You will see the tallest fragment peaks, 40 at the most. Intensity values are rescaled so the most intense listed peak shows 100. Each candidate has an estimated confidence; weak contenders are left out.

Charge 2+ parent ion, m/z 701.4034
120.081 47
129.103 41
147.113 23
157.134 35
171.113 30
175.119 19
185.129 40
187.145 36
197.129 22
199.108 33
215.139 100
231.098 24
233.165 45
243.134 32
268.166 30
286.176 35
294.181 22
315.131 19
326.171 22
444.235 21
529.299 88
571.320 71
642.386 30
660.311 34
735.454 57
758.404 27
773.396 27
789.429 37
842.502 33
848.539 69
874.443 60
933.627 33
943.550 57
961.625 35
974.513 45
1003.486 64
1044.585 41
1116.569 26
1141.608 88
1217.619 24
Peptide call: LFPTTSLLPGVEK (confidence 99%)
Modifications: none
Calculated monoisotopic mass: 1400.7915 Da
Error: +0.5 ppm
Intensity explained: 27%
Cleavages seen: 6 of 12
Neutral mass: 1400.792 Da
Peak assignments: 529.299 (y5); 943.550 (y9); 120.081 (imm F); 233.165 (a2); 129.103 (y1-18); 1044.585 (y10); 842.502 (y8); 268.166 (internal LPG); 642.386 (y6); 147.113 (y1)

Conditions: The analysed material came from Danio rerio. Conditions of this sample: material: gastrointestinal tract. The protease used was trypsin. Fragmentation was carried out by HCD, with Q Exactive HF as the instrument.